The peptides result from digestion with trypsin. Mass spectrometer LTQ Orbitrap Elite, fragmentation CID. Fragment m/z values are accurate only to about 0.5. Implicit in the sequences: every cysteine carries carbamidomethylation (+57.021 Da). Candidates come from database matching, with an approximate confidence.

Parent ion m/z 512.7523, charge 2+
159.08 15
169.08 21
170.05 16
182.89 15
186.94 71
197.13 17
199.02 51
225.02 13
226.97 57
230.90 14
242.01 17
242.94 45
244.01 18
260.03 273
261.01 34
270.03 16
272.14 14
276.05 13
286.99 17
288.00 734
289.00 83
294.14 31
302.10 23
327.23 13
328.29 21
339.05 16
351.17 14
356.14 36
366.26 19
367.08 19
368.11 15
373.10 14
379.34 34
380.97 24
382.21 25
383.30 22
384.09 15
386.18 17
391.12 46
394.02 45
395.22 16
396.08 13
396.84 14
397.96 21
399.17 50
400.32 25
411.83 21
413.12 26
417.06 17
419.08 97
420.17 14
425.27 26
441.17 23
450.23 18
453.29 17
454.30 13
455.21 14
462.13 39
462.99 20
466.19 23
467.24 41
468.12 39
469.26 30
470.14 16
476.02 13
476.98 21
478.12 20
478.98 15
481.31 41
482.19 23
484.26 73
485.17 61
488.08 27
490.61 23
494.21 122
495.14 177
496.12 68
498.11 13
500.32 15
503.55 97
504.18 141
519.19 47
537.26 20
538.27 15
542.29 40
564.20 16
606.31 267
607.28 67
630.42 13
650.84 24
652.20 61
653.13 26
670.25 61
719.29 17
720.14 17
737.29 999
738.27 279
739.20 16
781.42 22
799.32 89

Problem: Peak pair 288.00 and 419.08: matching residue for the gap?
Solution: The residue matching the gap of 131.08 is methionine (M), residue mass 131.04.

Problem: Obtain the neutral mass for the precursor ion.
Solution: (m/z − 1.00728) × 2 = 1023.490 Da.

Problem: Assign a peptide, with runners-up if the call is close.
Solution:
1. TWMSPQFK | 99%

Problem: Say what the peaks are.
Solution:
260.03,a2
288.00,b2
294.14,y2
391.12,a3
419.08,b3
420.17,b3 M+1
488.08,b4-H2O
503.55,prec-H2O²⁺
519.19,y4
606.31,y5
607.28,y5 M+1
737.29,y6
738.27,y6 M+1

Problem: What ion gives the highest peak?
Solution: Peak m/z 737.29 -> y6: the last 6 residues (MSPQFK), charge 1+.